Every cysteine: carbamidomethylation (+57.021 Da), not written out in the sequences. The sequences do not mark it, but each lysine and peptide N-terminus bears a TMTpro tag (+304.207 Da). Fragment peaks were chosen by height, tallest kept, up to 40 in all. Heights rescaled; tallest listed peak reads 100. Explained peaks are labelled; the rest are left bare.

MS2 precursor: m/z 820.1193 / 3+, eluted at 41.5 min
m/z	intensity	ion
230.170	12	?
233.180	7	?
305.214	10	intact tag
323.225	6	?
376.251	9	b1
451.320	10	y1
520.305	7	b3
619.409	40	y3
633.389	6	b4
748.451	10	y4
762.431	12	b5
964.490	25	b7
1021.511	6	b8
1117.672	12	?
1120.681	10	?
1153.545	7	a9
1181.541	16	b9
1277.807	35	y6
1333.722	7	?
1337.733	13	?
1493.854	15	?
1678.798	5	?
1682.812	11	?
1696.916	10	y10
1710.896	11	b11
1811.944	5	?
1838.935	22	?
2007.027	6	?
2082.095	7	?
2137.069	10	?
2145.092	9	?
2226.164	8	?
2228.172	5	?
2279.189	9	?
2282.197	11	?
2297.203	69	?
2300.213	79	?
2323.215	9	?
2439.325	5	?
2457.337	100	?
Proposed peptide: AGSLESDGCPKEPAK
Est. probability: 99%
Competing matches: nothing close
PTMs: only the fixed ones | Matched intensity: 32% | Protein match: Methyl-CpG-binding protein 2 (Mecp2, Q00566) | Organism: Rattus norvegicus | Observed mass: 2457.336 Da | Stretches of unproven order: G2-S3, S6-D7, P10-K11, P13-A14

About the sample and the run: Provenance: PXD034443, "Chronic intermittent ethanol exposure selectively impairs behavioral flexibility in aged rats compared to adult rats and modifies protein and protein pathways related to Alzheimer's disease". Species of origin: Rattus norvegicus. The sample: material: hippocampus; time: aged (70 weeks old at start); tmt mix: ethanol gavage and water gavage rats; fraction: 24. The digesting enzyme was trypsin. Acquisition was done on Q Exactive HF.